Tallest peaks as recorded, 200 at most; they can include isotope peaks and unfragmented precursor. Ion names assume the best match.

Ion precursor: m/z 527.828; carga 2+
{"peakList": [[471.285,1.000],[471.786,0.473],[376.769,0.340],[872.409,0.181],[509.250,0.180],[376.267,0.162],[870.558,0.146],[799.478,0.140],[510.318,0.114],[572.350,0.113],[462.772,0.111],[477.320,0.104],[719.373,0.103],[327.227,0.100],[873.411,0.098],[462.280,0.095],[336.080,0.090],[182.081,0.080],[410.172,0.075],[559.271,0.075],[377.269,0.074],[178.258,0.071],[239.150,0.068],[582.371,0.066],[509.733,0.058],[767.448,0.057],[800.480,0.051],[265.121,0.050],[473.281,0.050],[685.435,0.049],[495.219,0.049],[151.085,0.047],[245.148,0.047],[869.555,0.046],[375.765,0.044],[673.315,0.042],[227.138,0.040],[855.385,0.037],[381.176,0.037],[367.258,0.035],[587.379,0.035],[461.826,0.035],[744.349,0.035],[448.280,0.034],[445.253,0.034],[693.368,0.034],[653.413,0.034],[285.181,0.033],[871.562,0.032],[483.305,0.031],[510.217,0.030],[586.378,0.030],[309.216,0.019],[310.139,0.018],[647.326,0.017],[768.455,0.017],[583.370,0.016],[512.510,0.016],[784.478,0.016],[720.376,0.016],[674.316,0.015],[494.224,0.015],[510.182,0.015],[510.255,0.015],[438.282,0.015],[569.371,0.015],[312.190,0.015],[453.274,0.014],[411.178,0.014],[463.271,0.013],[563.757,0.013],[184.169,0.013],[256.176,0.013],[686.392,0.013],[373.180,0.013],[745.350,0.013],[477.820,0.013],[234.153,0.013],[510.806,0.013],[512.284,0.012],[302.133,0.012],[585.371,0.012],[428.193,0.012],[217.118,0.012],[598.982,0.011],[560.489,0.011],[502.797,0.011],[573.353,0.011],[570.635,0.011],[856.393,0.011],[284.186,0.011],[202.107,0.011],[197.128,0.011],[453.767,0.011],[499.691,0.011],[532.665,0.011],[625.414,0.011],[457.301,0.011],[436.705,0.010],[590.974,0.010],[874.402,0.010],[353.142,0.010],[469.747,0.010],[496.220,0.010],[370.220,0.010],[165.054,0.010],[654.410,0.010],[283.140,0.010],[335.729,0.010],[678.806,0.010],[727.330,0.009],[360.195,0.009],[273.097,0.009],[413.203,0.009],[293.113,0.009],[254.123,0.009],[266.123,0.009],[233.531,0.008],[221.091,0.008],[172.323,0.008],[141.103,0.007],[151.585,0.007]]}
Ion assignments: 473.281 [y4], 572.350 [y5], 685.435 [y6], 799.478 [y7], 256.176 [b2], 370.220 [b3], 483.305 [b4], 582.371 [b5], 653.413 [b6], 767.448 [b7], 462.280 [b8++], 239.150 [b2-NH3], 453.274 [b8-H2O++], 453.767 [b8-NH3++], 625.414 [a6], 573.353 [y5 iso1], 583.370 [b5 iso1], 654.410 [b6 iso1], 768.455 [b7 iso1], 800.480 [y7 iso1]
Top hit: VRNIVANRL
ID confidence: 99%
Close rivals: n/a
Matched intensity: 14%
Bond coverage: 7 of 8
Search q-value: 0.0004
Protein match: Putative phospholipase B-like 2 (PLBD2, Q8NHP8)
Protein positions: 347-355
Organism: Homo sapiens
Neutral mass: 1053.641 Da
Further peaks fit a co-eluting peptide: LTDTQNAQY (2+, m/z 527.24): 182.081 [y1], 310.139 [y2], 381.176 [y3], 495.219 [y4], 559.271 [b5], 673.315 [b6], 744.349 [b7], 872.409 [b8]

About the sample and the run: In terms of species, the sample is from Homo sapiens. Sample details: material: brain tumor tissue; clinical group: medulloblastoma; extract: HLA class I immunoprecipitation (W6/32). No digest: the peptides were measured without adding a protease. Instrument = Orbitrap Fusion Lumos; fragmentation = CID.